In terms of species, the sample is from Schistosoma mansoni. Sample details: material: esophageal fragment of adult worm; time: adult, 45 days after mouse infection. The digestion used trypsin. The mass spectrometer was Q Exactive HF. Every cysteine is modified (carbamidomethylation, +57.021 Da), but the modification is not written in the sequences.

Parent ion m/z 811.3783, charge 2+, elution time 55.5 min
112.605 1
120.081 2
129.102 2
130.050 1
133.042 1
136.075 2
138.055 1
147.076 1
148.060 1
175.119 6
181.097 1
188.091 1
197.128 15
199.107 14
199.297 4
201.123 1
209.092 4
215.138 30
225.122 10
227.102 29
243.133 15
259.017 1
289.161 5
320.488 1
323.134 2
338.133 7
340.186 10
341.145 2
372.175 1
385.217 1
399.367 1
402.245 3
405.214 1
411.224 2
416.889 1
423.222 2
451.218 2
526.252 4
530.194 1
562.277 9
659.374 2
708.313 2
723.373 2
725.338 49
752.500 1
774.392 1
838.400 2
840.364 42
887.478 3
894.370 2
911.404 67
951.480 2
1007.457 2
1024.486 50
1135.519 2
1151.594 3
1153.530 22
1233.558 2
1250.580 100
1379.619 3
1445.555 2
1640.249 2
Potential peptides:
#1 ELEPELADYCINR | 0.99
Modified residues: only the fixed ones
Explained intensity: 87%
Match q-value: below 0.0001
Observed mass: 1620.742 Da
Annotated peaks:
- y1, 175.119
- y2, 289.161
- y3, 402.245
- y4, 562.277
- y5, 725.338
- y6, 840.364
- y7, 911.404
- y8, 1024.486
- y9, 1153.530
- y10, 1250.580
- y11, 1379.619
- b2, 243.133
- b3, 372.175
- y3-NH3, 385.217
- y5-NH3, 708.313
- y7-NH3, 894.370
- y8-NH3, 1007.457
- y9-H2O, 1135.519
- y10-NH3, 1233.558
- b2-H2O, 225.122
- b4-H2O, 451.218
- a2, 215.138
- int(EP-CO), 199.107
- int(EP-H2O), 209.092
- int(EP), 227.102
- int(LEP), 340.186
- int(PELA), 411.224
- int(PELAD), 526.252
- C(cam) immonium, 133.042
- Y immonium, 136.075
Probably co-isolated: EAGTLTVLDTGIGM[Oxidation]TK [z=2] - y7 723.373, y8 838.400, y9 951.480, y11 1151.594